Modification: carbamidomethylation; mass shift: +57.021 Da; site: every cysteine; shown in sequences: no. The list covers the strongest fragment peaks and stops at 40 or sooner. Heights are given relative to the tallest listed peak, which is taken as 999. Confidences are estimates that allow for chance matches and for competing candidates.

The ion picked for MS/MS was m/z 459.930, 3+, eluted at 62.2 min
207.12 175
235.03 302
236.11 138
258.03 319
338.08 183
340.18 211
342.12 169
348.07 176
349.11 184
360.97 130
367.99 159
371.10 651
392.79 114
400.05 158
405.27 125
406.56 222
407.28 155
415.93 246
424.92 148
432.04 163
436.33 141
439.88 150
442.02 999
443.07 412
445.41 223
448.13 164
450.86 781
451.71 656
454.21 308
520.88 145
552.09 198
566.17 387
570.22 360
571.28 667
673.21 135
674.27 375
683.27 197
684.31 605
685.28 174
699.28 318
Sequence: KIQVTELDLYR (confident)
Formula: C62H104N16O19
Calculated mass: 1376.7664 Da
Bond coverage: 5 of 10
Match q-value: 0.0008
Fragment assignments:
m/z 235.03: b4++
m/z 338.08: y2
m/z 340.18: y5++
m/z 342.12: a3
m/z 406.56: b7++
m/z 454.21: p-H2O+++
m/z 520.88: b9++
m/z 566.17: y4
m/z 570.22: b5
m/z 699.28: b6

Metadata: Species sampled: Escherichia coli. The sample: method: C18 nanoLC, Orbitrap Fusion Lumos, positive mode, DDA CID. The protease used was trypsin. The method of fragmentation was CID. Fragment tolerance: 0.5 m/z.